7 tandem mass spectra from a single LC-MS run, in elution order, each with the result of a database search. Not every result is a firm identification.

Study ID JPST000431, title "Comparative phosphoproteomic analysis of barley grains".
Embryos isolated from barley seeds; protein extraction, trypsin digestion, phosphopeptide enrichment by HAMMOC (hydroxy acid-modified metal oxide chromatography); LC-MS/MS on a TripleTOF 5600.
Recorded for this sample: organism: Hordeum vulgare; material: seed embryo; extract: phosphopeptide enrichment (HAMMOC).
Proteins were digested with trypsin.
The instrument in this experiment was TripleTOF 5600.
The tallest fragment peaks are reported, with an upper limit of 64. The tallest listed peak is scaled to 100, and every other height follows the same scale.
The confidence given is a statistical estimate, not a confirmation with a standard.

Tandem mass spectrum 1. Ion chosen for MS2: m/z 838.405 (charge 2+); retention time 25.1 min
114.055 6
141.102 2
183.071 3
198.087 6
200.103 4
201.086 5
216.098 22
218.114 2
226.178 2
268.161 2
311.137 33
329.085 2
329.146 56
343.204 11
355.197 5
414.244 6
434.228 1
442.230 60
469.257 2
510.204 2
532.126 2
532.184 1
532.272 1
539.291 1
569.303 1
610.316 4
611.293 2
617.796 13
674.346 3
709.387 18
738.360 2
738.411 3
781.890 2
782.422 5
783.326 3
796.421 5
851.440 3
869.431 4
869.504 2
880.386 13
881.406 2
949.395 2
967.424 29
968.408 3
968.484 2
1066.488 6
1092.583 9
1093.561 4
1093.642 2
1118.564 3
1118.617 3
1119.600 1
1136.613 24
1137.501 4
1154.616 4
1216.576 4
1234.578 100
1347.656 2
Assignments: 114.055: b1; 198.087: internal SQ-H2O; 201.086: b2; 216.098: internal SQ; 311.137: b3-H2O; 329.146: b3; 343.204: y3; 355.197: internal PAVS; 442.230: b4; 510.204: y4; 539.291: b5; 610.316: b6; 617.796: y12 2+; 674.346: y13 2+; 709.387: b7; 738.360: y14 2+; 781.890: y15 2+; 782.422: y8-H3PO4; 783.326: y7; 796.421: b8; 869.431: y9-H3PO4; 880.386: y8; 949.395: y9-H2O; 967.424: y9; 1066.488: y10; 1136.613: y12-H3PO4; 1216.576: y12-H2O; 1234.578: y12; 1347.656: y13
Candidates:
#1 [Acetyl]-ASQIPAVSPATTS[Phospho]PAR (confidence 95%)
Theoretical neutral mass: 1674.7978 Da; Bonds covered: 11 of 15; Residues the ladder does not order: A10-T12, P14-R16

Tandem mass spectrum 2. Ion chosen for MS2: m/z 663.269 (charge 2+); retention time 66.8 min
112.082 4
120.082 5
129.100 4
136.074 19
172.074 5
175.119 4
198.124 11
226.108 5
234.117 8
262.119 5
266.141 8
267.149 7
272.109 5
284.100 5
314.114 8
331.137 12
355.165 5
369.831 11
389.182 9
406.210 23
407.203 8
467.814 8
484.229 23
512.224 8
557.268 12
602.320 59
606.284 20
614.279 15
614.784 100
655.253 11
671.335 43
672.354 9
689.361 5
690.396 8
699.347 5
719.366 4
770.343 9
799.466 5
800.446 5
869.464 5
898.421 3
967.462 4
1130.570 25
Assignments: 120.082: F immonium; 175.119: y1; 262.119: b2; 331.137: b3-H3PO4; 389.182: y4-NH3; 406.210: y4; 557.268: y10-H3PO4 2+; 602.320: y6; 614.279: parent-H3PO4 2+; 671.335: y7-H3PO4
Candidates:
#1 NFS[Phospho]KS[Phospho]PVGSSR (confidence 90%)
Theoretical neutral mass: 1324.5214 Da; Bonds covered: 4 of 10; Residues the ladder does not order: N1-F2, S3-S5, P6-V7, G8-S10

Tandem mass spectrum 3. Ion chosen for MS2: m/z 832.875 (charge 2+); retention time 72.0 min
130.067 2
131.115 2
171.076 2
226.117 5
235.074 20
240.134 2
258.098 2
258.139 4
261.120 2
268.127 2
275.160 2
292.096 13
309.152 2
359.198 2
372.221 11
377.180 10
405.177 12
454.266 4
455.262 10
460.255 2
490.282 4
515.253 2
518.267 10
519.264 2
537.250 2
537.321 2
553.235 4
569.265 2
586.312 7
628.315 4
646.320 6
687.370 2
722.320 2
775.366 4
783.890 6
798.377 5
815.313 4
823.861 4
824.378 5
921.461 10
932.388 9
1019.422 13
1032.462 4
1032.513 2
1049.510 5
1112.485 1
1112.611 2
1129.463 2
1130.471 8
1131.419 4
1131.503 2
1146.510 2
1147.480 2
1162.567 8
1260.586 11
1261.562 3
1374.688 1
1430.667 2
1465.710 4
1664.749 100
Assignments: 171.076: b2-CH4SO; 226.117: internal PQ; 235.074: b2; 292.096: b3; 372.221: y3; 405.177: b4; 454.266: b5-CH4SO; 455.262: y4-H3PO4; 518.267: b5; 553.235: y4; 628.315: b6-H2O; 646.320: b6; 783.890: parent-H3PO4 2+; 823.861: parent-H2O 2+; 921.461: y8-H3PO4; 932.388: y7; 1019.422: y8; 1049.510: y9-H3PO4; 1129.463: y9-H2O; 1130.471: y9-NH3; 1147.480: y9; 1260.586: y10; 1430.667: y12
Candidates:
#1 M[Oxidation]SGLLQSFTMT[Phospho]PQK (confidence 99%)
Theoretical neutral mass: 1663.7351 Da; Bonds covered: 8 of 13; Residues the ladder does not order: M1-S2, F8-M10, P12-K14

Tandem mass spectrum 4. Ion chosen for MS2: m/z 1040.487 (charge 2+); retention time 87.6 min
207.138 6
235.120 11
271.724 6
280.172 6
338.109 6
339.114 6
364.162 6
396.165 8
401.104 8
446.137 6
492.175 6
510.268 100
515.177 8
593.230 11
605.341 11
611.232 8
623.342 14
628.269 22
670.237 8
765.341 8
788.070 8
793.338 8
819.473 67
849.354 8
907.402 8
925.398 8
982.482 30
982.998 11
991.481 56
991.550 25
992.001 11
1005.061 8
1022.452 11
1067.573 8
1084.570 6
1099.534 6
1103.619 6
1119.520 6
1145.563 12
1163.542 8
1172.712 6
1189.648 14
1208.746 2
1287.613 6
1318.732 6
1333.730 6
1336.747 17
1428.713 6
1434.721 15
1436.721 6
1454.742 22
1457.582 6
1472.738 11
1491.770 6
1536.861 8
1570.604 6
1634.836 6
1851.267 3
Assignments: 235.120: internal PH; 364.162: internal PHE; 510.268: y4; 515.177: b6-H2O; 605.341: y5-H2O; 623.342: y5; 628.269: b7-H2O; 765.341: a8; 793.338: b8; 819.473: y7; 991.481: parent-H3PO4 2+; 1099.534: y9; 1163.542: b12-H3PO4; 1189.648: y11-H3PO4; 1287.613: y11; 1336.747: y12-H3PO4; 1434.721: y12; 1472.738: b15-H3PO4; 1536.861: y14-H3PO4; 1634.836: y14
Candidates:
#1 GGDDTSIFSTS[Phospho]LPVLPHEK (confidence 40%)
#2 GGDDTSIFS[Phospho]TSLPVLPHEK (confidence 25%)
#3 GGDDTSIFST[Phospho]SLPVLPHEK (confidence 25%)
Same sequence; the site is what is uncertain.

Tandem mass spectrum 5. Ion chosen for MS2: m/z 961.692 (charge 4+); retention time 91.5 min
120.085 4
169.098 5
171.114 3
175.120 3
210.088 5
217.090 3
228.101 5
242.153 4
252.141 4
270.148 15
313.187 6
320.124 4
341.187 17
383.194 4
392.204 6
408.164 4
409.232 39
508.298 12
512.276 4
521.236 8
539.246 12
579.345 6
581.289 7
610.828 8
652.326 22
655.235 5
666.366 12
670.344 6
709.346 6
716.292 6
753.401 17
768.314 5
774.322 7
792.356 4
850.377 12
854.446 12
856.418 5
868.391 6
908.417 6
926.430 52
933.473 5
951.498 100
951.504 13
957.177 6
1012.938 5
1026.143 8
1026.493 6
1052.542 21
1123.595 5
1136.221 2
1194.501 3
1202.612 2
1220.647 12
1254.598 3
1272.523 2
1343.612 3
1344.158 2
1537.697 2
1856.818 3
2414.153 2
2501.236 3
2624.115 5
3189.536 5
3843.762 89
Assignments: 169.098: internal PA; 171.114: internal LG; 175.120: y1; 228.101: b3-H3PO4; 320.124: internal GFD; 341.187: b4-H3PO4; 383.194: internal PVAD; 392.204: y3-NH3; 409.232: y3; 508.298: y4; 579.345: y5; 610.828: y12 2+; 655.235: b6; 666.366: y6; 670.344: b7-H3PO4; 753.401: y7; 768.314: b7; 854.446: y8; 933.473: y9-H2O; 951.498: y9; 957.177: parent-H2O 4+; 1012.938: b20 2+; 1026.143: y31 3+; 1052.542: y10; 1123.595: y11; 1202.612: y12-H2O; 1220.647: y12; 1272.523: b13; 2414.153: y23; 2501.236: y24; 2624.115: b26; 3189.536: y32; 3843.762: parent
Candidates:
#1 ASS[Phospho]LSELGFDAGGASSGFFRPVADGC[Carbamidomethyl]PATPTSSAVPHR (confidence 45%)
#2 AS[Phospho]SLSELGFDAGGASSGFFRPVADGC[Carbamidomethyl]PATPTSSAVPHR (confidence 40%)
#3 ASSLS[Phospho]ELGFDAGGASSGFFRPVADGC[Carbamidomethyl]PATPTSSAVPHR (confidence 10%)
Same sequence; the site is what is uncertain.

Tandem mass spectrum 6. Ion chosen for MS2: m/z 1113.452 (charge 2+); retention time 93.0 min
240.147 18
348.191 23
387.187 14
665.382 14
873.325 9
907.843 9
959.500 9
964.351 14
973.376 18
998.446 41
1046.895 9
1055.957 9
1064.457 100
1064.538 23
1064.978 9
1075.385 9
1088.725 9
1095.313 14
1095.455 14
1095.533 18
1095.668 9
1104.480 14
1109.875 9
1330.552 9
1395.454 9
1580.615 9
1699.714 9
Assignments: none
Candidates: no reliable match

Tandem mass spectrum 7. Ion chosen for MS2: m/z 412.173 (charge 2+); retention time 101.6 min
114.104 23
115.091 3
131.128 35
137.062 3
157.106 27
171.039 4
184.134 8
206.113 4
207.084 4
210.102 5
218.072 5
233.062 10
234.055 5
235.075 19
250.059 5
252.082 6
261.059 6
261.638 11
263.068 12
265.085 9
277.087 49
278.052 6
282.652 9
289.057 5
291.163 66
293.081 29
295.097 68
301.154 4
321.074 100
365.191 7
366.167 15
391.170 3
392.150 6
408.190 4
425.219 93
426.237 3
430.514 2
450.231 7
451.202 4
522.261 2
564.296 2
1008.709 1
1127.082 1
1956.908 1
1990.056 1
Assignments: none
Candidates: none found